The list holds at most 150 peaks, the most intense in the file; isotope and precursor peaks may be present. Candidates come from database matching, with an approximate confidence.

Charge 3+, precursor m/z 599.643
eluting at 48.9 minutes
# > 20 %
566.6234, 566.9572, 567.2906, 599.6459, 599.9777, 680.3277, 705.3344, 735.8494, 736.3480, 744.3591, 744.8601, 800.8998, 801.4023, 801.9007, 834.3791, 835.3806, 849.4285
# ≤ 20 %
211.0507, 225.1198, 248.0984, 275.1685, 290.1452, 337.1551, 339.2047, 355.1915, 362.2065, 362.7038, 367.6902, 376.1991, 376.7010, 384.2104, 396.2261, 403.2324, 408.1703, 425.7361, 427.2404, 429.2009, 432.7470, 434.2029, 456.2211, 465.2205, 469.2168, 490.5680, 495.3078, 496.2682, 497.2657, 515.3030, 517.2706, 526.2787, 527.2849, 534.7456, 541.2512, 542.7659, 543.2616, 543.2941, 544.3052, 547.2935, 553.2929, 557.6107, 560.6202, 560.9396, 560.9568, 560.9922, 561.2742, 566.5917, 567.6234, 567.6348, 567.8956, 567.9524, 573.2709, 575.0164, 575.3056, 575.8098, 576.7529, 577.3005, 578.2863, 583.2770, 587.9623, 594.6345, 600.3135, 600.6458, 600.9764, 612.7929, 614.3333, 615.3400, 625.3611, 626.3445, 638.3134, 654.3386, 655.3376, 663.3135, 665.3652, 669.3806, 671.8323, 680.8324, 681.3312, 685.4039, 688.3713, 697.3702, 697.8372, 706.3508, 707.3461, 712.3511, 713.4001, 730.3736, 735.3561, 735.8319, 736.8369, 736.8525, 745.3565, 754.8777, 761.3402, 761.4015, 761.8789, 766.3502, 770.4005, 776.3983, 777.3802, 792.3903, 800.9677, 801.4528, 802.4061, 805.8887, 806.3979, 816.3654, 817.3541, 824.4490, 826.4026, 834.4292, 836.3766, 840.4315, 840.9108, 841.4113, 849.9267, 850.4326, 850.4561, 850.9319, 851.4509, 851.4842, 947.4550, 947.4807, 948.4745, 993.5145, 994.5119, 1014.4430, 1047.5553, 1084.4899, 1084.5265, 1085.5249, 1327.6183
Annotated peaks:
  275.1685 y2
  339.2047 internal PLQ
  396.2261 internal PLQG
  403.2324 y4
  425.7361 b8^2
  465.2205 y9-H2O^2
  517.2706 y5
  542.7659 y10^2
  543.2941 internal PLQGF
  566.6234 y16^3
  566.9572 y16^3 13C
  567.2906 y16^3 13C2
  567.6234 y16^3 13C3
  575.3056 b11^2
  575.8098 b11^2 13C
  578.2863 y11^2
  599.6459 prec^3
  599.9777 prec^3 13C
  600.3135 prec^3 13C2
  600.6458 prec^3 13C3
  614.3333 internal PLQGFA
  615.3400 internal PLQGFA 13C
  680.3277 y13^2
  680.8324 y13^2 13C
  681.3312 y13^2 13C2
  685.4039 a7
  697.8372 b13^2
  705.3344 y7
  713.4001 b7
  735.3561 y14-H2O^2
  735.8494 y14-NH3^2
  736.3480 y14-NH3^2 13C
  736.8525 y14-NH3^2 13C2
  744.3591 y14^2
  744.8601 y14^2 13C
  745.3565 y14^2 13C2
  761.8789 b15^2
  792.3903 y15-NH3^2
  800.8998 y15^2
  801.4023 y15^2 13C
  801.9007 y15^2 13C2
  802.4061 y15^2 13C3
  816.3654 y8-H2O
  817.3541 y8-NH3
  834.3791 y8
  835.3806 y8 13C
  836.3766 y8 13C2
  840.4315 y16-H2O^2
  840.9108 y16-NH3^2
  841.4113 y16-NH3^2 13C
  849.4285 y16^2
  849.9267 y16^2 13C
  850.4326 y16^2 13C2
  850.4561 b8
  850.9319 y16^2 13C3
  947.4550 y9
  1084.5265 y10
  1085.5249 y10 13C
Matches:
1. VPLQGFAHLEGMNGAQK [very strong, 99%]
PTMs: none | Intensity explained: 71% | Bonds covered: 13 of 16 | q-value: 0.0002 | Precursor neutral mass: 1795.907 Da | Stretches of unproven order: G5-F6, G14-A15, Q16-K17

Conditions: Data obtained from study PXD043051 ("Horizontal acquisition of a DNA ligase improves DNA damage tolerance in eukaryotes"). Sample from Adineta vaga. The sample: material: whole animal soluble protein extract. Proteins were digested with trypsin. Measurements were performed with timsTOF Pro as the instrument.